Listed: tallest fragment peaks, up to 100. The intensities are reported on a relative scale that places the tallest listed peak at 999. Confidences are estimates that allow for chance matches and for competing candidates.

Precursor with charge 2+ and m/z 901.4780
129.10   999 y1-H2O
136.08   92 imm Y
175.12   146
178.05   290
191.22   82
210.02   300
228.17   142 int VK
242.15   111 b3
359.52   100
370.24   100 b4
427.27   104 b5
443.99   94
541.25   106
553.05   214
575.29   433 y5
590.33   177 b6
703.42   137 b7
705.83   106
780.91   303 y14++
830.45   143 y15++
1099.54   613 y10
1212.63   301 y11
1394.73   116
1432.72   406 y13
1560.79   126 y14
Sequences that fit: {"AAVKGYLGPEQLPDCLK": "90%"}
Mods: none | Mass error: -1.6 ppm | Bonds covered: 7 of 16 | Protein match: Malate dehydrogenase, mitochondrial (MDH2, P40926) | Position in protein: 75-91 | Neutral mass: 1800.941 Da

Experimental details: Species listed for the study: Homo sapiens and Mus musculus. Protein cleavage by trypsin. Acquisition was done on Q Exactive.